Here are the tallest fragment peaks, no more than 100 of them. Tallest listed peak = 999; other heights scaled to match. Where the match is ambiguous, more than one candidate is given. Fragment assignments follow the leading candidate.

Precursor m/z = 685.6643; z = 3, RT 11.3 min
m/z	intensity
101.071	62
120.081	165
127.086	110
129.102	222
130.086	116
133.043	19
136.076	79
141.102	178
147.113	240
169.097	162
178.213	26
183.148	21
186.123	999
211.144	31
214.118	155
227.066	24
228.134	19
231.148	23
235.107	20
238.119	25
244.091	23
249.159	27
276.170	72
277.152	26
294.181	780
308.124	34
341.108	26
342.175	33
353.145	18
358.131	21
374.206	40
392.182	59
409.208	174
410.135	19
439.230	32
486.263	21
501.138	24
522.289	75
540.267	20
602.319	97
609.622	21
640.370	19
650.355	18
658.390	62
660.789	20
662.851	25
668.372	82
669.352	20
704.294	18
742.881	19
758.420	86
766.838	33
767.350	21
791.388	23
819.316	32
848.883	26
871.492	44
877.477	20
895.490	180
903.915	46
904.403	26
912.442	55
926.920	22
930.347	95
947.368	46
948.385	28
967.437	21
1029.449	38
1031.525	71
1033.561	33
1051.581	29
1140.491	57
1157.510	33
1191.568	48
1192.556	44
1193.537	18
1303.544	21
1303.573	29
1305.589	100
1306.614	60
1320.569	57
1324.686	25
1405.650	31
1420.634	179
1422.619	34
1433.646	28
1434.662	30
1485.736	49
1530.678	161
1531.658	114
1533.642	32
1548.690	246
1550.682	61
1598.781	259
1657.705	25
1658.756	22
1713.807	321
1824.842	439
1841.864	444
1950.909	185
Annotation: 147.113 y1 +K, 294.181 y2 +F, 409.208 y3 +D, 522.289 y4 +I, 895.490 y7 +PLY, 662.851 y10++ +C(cam)LR, 1598.781 y12 +NC(cam), 1713.807 y13 +D, 1841.864 y14 +Q, 214.118 b2 +NV, 342.175 b3 +Q, 767.350 b12++, 129.102 y1-H2O, 130.086 y1-NH3, 276.170 y2-H2O, 277.152 y2-NH3, 392.182 y3-NH3, 877.477 y7-H2O, 1824.842 y14-NH3, 186.123 a2, 183.148 int(PL-CO), 211.144 int(PL), 228.134 int(VQ), 244.091 int(QD), 374.206 int(PLY), 602.319 int(PLYID), 101.071 imm(Q), 120.081 imm(F), 133.043 imm(C(cam)), 136.076 imm(Y)
Proposed sequence: NVQDNC(cam)C(cam)LRPLYIDFK
Chance of being right: 0.99
Other possibilities: none close
Modified residues: carbamidomethylation on C6 and carbamidomethylation on C7; Molecular formula: C89H139N25O27S2; Calculated mass: 2053.9714 Da; Precursor error: -0.1 ppm; Intensity explained: 60%; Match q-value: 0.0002; Measured neutral mass: 2053.971 Da; Residues the ladder does not order: N1-V2, N5-C6, C7-R9, P10-Y12

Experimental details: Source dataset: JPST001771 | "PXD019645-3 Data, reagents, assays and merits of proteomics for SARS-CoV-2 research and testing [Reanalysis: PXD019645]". Recorded for this sample: material: cells. The sample was digested using trypsin. Acquisition instrument: Orbitrap Fusion Lumos.